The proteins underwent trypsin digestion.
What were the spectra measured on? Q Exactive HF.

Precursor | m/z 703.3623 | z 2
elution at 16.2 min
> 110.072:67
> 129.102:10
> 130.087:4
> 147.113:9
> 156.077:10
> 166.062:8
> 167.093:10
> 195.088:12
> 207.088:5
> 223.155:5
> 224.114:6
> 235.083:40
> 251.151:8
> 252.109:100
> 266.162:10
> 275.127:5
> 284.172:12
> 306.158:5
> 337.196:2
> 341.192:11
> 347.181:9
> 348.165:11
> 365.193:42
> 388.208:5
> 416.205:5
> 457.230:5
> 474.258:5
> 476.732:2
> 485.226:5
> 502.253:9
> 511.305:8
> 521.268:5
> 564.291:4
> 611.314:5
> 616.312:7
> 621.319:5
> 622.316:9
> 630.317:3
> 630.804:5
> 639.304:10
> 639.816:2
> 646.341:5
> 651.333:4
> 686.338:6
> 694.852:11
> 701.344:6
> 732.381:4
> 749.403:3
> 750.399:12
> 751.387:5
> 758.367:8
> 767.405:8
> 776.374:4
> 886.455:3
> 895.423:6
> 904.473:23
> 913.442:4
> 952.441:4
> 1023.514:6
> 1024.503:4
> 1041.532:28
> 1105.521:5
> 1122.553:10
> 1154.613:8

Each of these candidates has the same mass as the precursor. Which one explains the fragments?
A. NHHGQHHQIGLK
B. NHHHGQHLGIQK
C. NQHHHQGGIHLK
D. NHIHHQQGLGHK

Option D, NHIHHQQGLGHK. The b and y ions that match come to 5 for A, 5 for B, 3 for C and 19 for D.

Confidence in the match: 99%
Peak assignments: 110.072 (H immonium); 129.102 (y1-H2O); 130.087 (y1-NH3); 147.113 (y1); 167.093 (int. GH-CO); 195.088 (int. GH); 223.155 (int. HI-CO); 224.114 (a2); 235.083 (b2-NH3); 251.151 (int. HI); 252.109 (b2); 266.162 (y2-H2O); 275.127 (int. HH); 284.172 (y2); 337.196 (a3); 341.192 (y3); 347.181 (b3-H2O); 348.165 (b3-NH3); 365.193 (b3); 388.208 (int. HIH); 474.258 (a4); 476.732 (b8++); 485.226 (b4-NH3); 502.253 (b4); 511.305 (y5); 521.268 (y9++); 611.314 (a5); 630.317 (b11++); 639.304 (b5); 646.341 (y11++); 694.852 (p-NH3++); 750.399 (y7-NH3); 767.405 (y7); 895.423 (b7); 904.473 (y8); 952.441 (b8); 1024.503 (y9-NH3); 1041.532 (y9); 1105.521 (b10-NH3); 1122.553 (b10); 1154.613 (y10)